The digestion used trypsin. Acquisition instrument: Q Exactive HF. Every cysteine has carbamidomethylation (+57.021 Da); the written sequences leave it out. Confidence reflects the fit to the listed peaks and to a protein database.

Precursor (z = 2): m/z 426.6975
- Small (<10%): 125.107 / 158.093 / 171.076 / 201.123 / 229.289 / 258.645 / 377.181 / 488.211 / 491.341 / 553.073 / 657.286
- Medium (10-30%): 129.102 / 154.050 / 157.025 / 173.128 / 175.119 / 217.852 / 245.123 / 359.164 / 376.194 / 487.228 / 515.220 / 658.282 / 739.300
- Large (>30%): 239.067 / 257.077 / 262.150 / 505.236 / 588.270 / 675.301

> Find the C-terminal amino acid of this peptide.
It is arginine (R).

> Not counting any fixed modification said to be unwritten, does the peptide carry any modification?
Yes. What should be reported: oxidation on M3.

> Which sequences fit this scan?
LSM[+15.9949]ENSR
ID confidence: 99%
Lower-ranked matches: none found

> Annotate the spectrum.
158.093: y1-NH3 | 173.128: a2 | 175.119: y1 | 201.123: b2 | 245.123: y2-NH3 | 262.150: y2 | 359.164: y3-NH3 | 376.194: y3 | 487.228: y4-H2O | 488.211: y4-NH3 | 505.236: y4 | 588.270: y5-CH4SO | 675.301: y6-CH4SO | 739.300: y6

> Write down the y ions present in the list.
y1, y2, y3, y4 and y6.